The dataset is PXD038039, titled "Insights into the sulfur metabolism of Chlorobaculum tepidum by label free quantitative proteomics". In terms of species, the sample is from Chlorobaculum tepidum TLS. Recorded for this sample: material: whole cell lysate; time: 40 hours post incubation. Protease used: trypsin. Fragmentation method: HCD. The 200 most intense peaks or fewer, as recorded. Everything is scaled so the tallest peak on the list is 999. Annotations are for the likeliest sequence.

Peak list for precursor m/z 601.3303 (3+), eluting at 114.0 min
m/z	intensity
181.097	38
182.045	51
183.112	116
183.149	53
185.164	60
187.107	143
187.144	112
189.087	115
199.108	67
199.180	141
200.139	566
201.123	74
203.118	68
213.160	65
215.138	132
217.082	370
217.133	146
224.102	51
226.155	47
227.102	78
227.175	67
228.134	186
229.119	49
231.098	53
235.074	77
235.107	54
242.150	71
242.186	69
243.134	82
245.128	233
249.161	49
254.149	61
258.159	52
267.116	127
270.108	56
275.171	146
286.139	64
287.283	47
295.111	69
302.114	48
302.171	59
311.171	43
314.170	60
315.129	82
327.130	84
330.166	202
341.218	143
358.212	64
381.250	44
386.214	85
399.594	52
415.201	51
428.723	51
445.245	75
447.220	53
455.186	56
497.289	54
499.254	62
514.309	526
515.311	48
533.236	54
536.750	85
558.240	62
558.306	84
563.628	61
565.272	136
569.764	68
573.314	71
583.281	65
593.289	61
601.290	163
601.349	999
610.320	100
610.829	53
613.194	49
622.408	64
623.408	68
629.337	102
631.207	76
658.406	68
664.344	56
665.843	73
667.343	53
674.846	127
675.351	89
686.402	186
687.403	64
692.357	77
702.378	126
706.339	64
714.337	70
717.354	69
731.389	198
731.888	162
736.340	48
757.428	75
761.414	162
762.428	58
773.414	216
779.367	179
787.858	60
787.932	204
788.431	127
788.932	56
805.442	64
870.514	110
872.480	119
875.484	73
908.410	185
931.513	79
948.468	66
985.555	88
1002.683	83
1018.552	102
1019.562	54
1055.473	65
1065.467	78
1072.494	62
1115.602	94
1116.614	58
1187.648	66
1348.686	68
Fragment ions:
514.31  y4
629.34  y5 +D
757.43  y6 +K
870.51  y7 +L
610.32  y10(2+) +AYD
1348.69  y11 +E
674.85  y11(2+)
731.39  y12(2+) +L
787.93  y13(2+) +I
228.13  b2 +NL
341.22  b3 +I
665.84  y11-H2O(2+)
200.14  a2
314.17  internal LEA
327.13  internal DPN
515.31  y4+i
675.35  y11(2+)+i
731.89  y12(2+)+i
788.43  y13(2+)+i
788.93  y13(2+)+2i
Suggested sequence: NLILEAYDLKDPNRK (high)
Elemental formula: C80H132N22O25
Precursor mass error: -2.4 ppm
Share of listed intensity explained: 25%
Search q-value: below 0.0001
Organism: Chlorobaculum tepidum
Observed mass: 1800.969 Da
Residues the ladder does not order: N1-L2, A6-D8, P12-K15